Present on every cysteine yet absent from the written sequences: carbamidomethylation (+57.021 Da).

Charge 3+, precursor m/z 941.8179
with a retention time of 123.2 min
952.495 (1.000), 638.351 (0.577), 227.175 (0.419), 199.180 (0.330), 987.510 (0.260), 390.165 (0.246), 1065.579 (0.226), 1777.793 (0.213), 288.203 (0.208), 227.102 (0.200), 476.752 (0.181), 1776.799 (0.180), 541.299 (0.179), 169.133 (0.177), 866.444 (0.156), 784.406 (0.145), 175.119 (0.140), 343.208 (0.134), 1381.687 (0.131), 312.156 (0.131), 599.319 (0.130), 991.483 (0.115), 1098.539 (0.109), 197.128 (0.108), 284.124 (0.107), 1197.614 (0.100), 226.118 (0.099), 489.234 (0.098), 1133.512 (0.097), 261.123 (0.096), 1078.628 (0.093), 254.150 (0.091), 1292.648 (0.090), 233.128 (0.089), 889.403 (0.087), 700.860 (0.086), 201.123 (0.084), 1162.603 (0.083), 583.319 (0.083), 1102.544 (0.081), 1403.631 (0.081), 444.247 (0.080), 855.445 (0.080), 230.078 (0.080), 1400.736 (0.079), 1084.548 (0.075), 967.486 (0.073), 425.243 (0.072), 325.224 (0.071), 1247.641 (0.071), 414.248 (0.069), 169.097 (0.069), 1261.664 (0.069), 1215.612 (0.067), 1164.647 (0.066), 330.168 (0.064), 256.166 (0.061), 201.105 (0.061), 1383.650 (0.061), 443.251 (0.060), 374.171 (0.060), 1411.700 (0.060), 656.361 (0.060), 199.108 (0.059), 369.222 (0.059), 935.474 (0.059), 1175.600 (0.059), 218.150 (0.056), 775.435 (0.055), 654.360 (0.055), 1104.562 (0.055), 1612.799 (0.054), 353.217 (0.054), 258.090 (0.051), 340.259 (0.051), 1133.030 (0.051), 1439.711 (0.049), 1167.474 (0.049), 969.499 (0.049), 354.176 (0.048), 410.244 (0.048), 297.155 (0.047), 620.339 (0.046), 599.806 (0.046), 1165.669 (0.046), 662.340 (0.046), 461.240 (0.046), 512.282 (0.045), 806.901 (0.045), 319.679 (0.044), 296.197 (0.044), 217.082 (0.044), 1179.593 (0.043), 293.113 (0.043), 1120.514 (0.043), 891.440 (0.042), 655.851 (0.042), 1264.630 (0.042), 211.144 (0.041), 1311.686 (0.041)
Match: DGMPVGVSSLVLSTQHLDPDLTSADIR
Posterior probability: 90%
Formula: C120H199N33O43S
Theoretical neutral mass: 2822.4120 Da
Error: +7.0 ppm
Cleavages seen: 12 of 26
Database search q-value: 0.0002
Explained peaks: 987.510 (y9+), 288.203 (y2+), 175.119 (y1+), 599.319 (y11-H2O++), 1197.614 (y11-H2O+), 1162.603 (y22++), 1102.544 (y10+), 1084.548 (y20++), 967.486 (b19++), 1215.612 (y11+), 1175.600 (b23++), 775.435 (y7+), 969.499 (y9-H2O+), 599.806 (y11-NH3++), 662.340 (y6+), 891.440 (y16++)
Probable second peptide in the scan: AALAGAGAATVDEVLMGCVLPAGQGQAPAR (3+, m/z 941.48): 256.166 (b3+), 343.208 (y3+), 414.248 (y4+), 512.282 (b7+), 583.319 (b8+), 654.360 (b9+), 784.406 (y8+), 855.445 (y9+), 952.495 (y10+), 1065.579 (y11+), 1098.539 (b13+), 1164.647 (y12+)

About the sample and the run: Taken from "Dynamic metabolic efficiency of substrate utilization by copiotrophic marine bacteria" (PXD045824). The study's record names Alteromonas macleodii and Ruegeria pomeroyi DSS-3. Sample conditions: strain: DSS-3; material: cells; medium: glucose + acetate. The enzyme used for digestion was trypsin. Data acquired on Orbitrap Fusion.